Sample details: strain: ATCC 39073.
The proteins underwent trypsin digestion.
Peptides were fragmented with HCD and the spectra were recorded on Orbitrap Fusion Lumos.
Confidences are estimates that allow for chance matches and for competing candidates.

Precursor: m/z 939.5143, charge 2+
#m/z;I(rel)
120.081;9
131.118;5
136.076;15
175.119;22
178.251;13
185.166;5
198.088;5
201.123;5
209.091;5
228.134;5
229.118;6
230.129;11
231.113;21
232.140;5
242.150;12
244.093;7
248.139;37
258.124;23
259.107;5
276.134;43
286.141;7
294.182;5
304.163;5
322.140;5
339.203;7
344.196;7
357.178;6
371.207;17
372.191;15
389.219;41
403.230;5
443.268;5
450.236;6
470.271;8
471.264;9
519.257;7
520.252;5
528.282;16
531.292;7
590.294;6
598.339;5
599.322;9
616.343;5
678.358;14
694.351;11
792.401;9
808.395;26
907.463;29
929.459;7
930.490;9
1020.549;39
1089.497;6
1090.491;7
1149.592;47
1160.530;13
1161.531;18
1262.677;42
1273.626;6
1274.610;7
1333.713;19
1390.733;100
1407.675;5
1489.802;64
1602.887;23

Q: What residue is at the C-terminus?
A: R, arginine.

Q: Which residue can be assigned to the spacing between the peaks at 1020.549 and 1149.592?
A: The difference is 129.043, which corresponds to glutamate (E), residue mass 129.043.

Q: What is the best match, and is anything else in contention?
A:
1) QFIVGALELVNYQVER (prob. 99%)

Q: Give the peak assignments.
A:
1390.733	y12
1489.802	y13
1149.592	y9
276.134	b2
1262.677	y10
389.219	b3
1020.549	y8
248.139	a2
907.463	y7
808.395	y6
258.124	b2-H2O
1602.887	y14
175.119	y1
1333.713	y11
371.207	b3-H2O
528.282	b5-NH3
136.076	immonium Y
372.191	b3-NH3
242.150	internal-GAL
694.351	y5
120.081	immonium F
471.264	b4-NH3
599.322	b6-NH3
531.292	y4
357.178	internal-QVE
229.118	internal-VE
228.134	internal-QV
616.343	b6
304.163	y2
259.107	b2-NH3
403.230	y3
201.123	internal-VE-CO
598.339	b6-H2O

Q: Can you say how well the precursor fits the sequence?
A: That is an error of +5.0 ppm, since the calculated m/z is 939.5096.

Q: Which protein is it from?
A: Nitrite and sulphite reductase 4Fe-4S region (Moth_1168, Q2RJA7), residues 186 to 201 (shared; other genes: 2).

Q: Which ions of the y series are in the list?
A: y1, y2, y3, y4, y5, y6, y7, y8, y9, y10, y11, y12, y13 and y14.

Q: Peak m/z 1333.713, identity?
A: Ion: y11. m/z: 1333.713. Corresponds to the last 11 residues (ALELVNYQVER), charge 1+.